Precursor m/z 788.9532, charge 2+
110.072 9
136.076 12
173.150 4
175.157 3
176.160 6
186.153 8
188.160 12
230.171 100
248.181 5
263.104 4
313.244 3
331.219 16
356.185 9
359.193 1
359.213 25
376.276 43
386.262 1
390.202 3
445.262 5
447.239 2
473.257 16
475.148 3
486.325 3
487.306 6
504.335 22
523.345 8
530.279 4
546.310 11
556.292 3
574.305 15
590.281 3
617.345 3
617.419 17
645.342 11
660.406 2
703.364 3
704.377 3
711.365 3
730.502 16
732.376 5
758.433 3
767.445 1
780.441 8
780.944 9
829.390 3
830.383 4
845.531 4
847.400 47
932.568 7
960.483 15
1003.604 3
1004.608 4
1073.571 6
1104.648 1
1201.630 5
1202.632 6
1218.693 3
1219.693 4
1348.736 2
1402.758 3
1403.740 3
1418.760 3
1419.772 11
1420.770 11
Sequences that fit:
1. [+229.1629]-ENTASDILQK[+229.1629] [99%]
Modifications: a TMT 6/10/11-plex tag on the N-terminus and a TMT 6/10/11-plex tag on K10
Molecular formula: C62[13C]8H119N15[15N]2O23
Cleavages seen: 9 of 9
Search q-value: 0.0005
Neutral mass: 1575.892 Da
Fragment ions: 230.171 cleaved tag | 331.219 a1 | 359.213 b1 | 376.276 y1 | 445.262 a2 | 473.257 b2 | 486.325 y2-18 | 487.306 y2-17 | 504.335 y2 | 546.310 a3 | 556.292 b3-18 | 574.305 b3 | 617.345 a4 | 617.419 y3 | 645.342 b4 | 704.377 a5 | 730.502 y4 | 732.376 b5 | 780.441 p-17^2 | 780.944 p-17^2+i | 829.390 b6-18 | 845.531 y5 | 847.400 b6 | 932.568 y6 | 960.483 b7 | 1003.604 y7 | 1073.571 b8 | 1104.648 y8 | 1201.630 b9 | 1202.632 b9+i | 1218.693 y9 | 1219.693 y9+i

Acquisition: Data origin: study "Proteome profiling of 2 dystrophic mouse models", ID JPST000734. The sample comes from Mus musculus. Recorded for this sample: strain: C57BL/6 background; material: tibialis anterior muscle; health: mixed: healthy and Duchenne muscular dystrophy models; time: 16 weeks of age; multiplexed genotypes: wild type, mdx, mdx52 (3 mice each); fraction: IEF fraction 34. The protease here was trypsin. Instrument and fragmentation method: Q Exactive, HCD.